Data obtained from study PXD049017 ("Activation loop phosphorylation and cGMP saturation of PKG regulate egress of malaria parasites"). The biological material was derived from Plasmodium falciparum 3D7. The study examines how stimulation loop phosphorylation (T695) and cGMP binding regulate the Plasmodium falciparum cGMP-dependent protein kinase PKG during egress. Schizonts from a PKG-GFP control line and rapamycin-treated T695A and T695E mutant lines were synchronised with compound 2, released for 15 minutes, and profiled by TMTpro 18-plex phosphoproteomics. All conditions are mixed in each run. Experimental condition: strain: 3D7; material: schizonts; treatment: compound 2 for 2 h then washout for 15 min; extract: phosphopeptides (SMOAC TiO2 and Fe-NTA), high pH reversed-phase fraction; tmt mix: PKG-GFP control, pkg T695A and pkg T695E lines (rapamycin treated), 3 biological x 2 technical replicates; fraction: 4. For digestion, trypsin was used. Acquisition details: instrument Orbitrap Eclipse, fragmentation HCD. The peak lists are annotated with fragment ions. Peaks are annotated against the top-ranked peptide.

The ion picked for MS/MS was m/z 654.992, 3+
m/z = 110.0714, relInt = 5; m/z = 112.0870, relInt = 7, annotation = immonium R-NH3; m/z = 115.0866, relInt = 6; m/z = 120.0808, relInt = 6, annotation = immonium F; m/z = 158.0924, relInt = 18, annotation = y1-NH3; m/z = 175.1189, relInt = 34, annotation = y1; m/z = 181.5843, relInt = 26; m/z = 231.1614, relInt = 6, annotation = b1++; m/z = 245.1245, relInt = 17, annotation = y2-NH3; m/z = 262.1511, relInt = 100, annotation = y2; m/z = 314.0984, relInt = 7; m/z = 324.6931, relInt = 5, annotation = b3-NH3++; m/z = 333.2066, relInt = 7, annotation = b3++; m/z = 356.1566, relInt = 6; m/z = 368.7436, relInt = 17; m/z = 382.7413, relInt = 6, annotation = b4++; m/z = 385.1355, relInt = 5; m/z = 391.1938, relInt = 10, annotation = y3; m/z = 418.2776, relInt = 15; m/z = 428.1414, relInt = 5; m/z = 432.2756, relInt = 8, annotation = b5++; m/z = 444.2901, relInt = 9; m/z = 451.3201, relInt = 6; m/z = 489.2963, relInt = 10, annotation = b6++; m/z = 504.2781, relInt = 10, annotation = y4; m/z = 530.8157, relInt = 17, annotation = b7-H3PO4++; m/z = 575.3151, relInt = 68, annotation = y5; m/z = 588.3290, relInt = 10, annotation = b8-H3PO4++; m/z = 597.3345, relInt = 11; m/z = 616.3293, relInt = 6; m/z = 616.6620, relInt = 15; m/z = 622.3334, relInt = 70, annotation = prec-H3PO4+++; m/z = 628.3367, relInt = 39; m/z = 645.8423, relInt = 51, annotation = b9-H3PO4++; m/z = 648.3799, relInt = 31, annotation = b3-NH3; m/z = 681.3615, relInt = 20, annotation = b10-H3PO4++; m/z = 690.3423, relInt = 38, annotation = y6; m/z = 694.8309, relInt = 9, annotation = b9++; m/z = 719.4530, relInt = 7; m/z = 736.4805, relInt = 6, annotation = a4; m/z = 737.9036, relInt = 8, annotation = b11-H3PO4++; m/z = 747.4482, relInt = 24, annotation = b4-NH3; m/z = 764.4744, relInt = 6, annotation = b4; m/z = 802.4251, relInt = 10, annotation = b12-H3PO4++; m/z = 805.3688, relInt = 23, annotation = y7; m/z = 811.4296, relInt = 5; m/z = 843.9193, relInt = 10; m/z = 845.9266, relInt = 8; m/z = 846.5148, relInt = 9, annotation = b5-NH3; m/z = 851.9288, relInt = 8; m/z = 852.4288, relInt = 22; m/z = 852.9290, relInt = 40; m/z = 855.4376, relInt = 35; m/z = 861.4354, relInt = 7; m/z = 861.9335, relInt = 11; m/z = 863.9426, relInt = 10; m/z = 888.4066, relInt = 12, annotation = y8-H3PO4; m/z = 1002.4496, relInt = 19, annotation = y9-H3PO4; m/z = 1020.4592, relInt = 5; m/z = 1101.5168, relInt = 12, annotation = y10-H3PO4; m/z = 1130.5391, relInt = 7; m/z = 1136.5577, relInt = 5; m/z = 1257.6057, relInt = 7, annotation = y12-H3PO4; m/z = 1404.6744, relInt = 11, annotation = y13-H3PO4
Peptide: (+304.21)-RFGVVNT(+79.97)DDALESR (firm)
Mods: a TMTpro tag on the N-terminus and phosphorylation on T7; Share of listed intensity explained: 66%; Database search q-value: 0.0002; Protein: SAP domain-containing protein, putative (PF3D7_0912500, C0H535); Protein positions: 212-225; Species: Plasmodium falciparum; Precursor neutral mass: 1961.954 Da; Residues the ladder does not order: F2-G3